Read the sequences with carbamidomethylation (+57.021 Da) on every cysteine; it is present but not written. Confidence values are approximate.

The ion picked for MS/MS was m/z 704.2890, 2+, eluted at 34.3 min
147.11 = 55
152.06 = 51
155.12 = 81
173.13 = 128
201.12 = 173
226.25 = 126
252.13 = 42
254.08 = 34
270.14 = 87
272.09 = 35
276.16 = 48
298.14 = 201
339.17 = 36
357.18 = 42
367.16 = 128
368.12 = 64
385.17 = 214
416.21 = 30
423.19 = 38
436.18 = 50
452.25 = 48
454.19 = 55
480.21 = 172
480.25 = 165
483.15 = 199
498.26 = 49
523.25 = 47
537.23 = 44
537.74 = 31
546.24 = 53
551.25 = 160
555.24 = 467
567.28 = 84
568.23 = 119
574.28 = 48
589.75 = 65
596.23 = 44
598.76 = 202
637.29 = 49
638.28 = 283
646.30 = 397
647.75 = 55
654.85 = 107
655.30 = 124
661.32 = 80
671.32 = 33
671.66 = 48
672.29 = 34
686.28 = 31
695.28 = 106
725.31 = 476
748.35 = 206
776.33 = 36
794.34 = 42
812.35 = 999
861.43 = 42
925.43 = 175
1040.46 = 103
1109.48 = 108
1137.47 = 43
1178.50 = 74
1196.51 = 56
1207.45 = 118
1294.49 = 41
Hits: {"LSS[Phospho]DLSSSAGM[Oxidation]EK": "99%"}
Modifications: phosphorylation on S3 and oxidation on M11
Monoisotopic mass: 1406.5636 Da
Cleavages seen: 12 of 12
Measured neutral mass: 1406.563 Da
Fragment annotation: 147.11 = y(1), 173.13 = a(2), 201.12 = b(2), 270.14 = b(3)-H3PO4, 276.16 = y(2), 368.12 = b(3), 385.17 = b(4)-H3PO4, 416.21 = y(4)-CH4SO, 423.19 = y(3), 480.21 = y(4), 483.15 = b(4), 498.26 = b(5)-H3PO4, 551.25 = y(5), 555.24 = y(11)-H3PO4(2+), 568.23 = a(5), 574.28 = y(6)-CH4SO, 596.23 = b(5), 598.76 = y(12)-H3PO4(2+), 638.28 = y(6), 647.75 = y(12)(2+), 655.30 = p-H3PO4(2+), 661.32 = y(7)-CH4SO, 672.29 = p-CH4SO(2+), 695.28 = p-H2O(2+), 725.31 = y(7), 748.35 = y(8)-CH4SO, 794.34 = y(8)-H2O, 812.35 = y(8), 861.43 = y(9)-CH4SO, 925.43 = y(9), 1040.46 = y(10), 1109.48 = y(11)-H3PO4, 1196.51 = y(12)-H3PO4, 1207.45 = y(11), 1294.49 = y(12)

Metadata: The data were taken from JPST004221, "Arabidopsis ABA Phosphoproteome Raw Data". The sample analysed here came from Arabidopsis thaliana. Experimental condition: strain: Col-0; genotype: wild type; material: root; treatment: abscisic acid (ABA); dose: 50 µM; time: 0 min; extract: phosphopeptide enrichment (HAMMOC). Proteins were proteolysed with trypsin. The measurements used Q Exactive as the mass spectrometer and HCD for fragmentation.